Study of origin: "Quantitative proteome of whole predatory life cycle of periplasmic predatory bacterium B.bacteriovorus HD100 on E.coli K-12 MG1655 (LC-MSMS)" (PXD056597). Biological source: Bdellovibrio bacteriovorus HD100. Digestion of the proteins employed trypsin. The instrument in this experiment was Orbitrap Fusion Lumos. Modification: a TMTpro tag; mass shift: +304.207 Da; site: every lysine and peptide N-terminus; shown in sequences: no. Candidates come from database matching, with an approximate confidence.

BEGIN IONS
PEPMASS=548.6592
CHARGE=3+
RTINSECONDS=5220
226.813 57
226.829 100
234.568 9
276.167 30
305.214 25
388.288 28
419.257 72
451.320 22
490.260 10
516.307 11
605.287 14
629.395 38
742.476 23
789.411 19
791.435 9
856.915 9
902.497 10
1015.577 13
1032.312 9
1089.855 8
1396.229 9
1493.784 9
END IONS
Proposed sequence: NPIILALDVDTR (high, 99%)
Modifications: only the fixed ones
Theoretical neutral mass: 1642.9579 Da
Precursor mass error: -1.3 ppm
Cleavages seen: 8 of 11
Organism: Bdellovibrio bacteriovorus
Precursor neutral mass: 1642.956 Da
Order not shown by the fragments: A6-L7, V9-D10, T11-R12
What each peak is:
- y2, 276.167
- tag ion, 305.214
- b1, 419.257
- y4, 490.260
- b2, 516.307
- y5, 605.287
- b3, 629.395
- b4, 742.476
- y7, 789.411
- y8, 902.497
- y9, 1015.577